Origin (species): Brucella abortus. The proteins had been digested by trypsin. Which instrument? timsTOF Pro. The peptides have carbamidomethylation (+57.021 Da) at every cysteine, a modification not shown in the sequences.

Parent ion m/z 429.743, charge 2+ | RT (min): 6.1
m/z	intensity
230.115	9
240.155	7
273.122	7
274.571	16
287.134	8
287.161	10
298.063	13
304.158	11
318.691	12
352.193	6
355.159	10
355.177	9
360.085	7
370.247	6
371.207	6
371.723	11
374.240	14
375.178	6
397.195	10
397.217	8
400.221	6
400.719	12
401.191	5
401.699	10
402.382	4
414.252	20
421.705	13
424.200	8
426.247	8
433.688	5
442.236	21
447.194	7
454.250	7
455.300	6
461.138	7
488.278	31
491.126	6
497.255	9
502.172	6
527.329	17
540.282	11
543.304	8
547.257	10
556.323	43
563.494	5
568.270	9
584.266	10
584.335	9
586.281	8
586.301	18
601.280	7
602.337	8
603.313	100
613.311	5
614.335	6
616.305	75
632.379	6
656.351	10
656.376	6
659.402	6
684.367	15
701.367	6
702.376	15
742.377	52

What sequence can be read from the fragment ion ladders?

The precursor ion (m/z 429.743, charge 2+) has a neutral mass of 857.471 Da.

With water plus a proton (19.018) as the starting point, the y ladder from the C-terminus reads:
y2 304.158: +285.140 = a gap that may be E + R, or V + W (this step gives no order)
y4 488.278: +184.120 = a gap that may be A + L/I (this step gives no order)
y5 603.313: +115.035 = D
From the last y ion to the intact peptide (MH+): 255.17 = a gap that may be R + V (this step gives no order)

Take a proton (1.007) as the start and read the b series from the N-terminus:
b 371.207: +370.200 = a gap, not read here
b 442.236: +71.029 = A
b 684.367: +242.131 = a gap that may be E + L/I, or K + N (this step gives no order)
From the final b ion to the whole peptide (MH+ minus water): 156.10 = R

Between the cleavages of b 442.236 and y 304.158, by the precursor mass: 113.09 = L/I
Between the cleavages of b 684.367 and y 304.158, by the precursor mass: 129.04 = E

Combined: (255.17 Da)DALER. These steps give only the mass of each gap. L stands for leucine or isoleucine, which have the same mass.

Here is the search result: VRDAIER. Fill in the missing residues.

255.17 = VR (calculated 255.170)
The whole peptide comes to 857.472 Da, against 857.471 measured.

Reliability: 0.95
Marked peaks: y2 at 304.158; y4 at 488.278; y5 at 603.313; b3 at 371.207; b4 at 442.236; b6 at 684.367; y2-NH3 at 287.134; y3-NH3 at 400.221; y5-NH3 at 586.281; y6-NH3 at 742.377